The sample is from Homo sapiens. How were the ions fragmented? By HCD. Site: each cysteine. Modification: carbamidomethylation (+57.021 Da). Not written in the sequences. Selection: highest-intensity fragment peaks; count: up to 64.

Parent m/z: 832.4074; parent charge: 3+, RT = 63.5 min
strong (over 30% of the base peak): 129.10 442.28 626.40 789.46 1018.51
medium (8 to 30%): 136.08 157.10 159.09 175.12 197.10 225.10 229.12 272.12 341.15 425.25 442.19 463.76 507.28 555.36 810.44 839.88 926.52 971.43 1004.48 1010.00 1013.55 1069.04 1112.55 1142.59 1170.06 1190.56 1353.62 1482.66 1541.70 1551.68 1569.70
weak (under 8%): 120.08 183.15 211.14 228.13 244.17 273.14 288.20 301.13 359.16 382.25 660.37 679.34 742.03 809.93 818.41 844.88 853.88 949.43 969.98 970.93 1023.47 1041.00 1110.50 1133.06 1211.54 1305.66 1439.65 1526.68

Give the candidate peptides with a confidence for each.
(carb)-IDSTPYRQWYESHYALPLGR (confidence 99%)

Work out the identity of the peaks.
789.46: y7, 626.40: y6, 129.10: a1, 442.28: y4, 1018.51: y16²⁺, 555.36: y5, 1170.06: y19²⁺, 1013.55: y9, 272.12: b2, 341.15: b3-H2O, 1569.70: b12, 175.12: y1, 136.08: Y immonium, 1112.55: y18²⁺, 157.10: b1, 1482.66: b11, 463.76: y8²⁺, 926.52: y8, 442.19: b4-H2O, 159.09: W immonium, 425.25: y4-NH3, 1142.59: y10, 225.10: SH internal, 1004.48: b8, 1069.04: y17²⁺, 1190.56: b9, 1551.68: b12-H2O, 1010.00: y16-NH3²⁺, 1353.62: b10, 1541.70: a12, 971.43: b15²⁺ iso1, 507.28: y9²⁺, 197.10: SH-CO internal, 742.03: y18³⁺, 1305.66: y11, 970.93: b15²⁺, 969.98: y15²⁺, 211.14: LP internal, 844.88: b13-H2O²⁺, 301.13: HY internal, 273.14: HY-CO internal, 853.88: b13²⁺, 359.16: b3, 183.15: LP-CO internal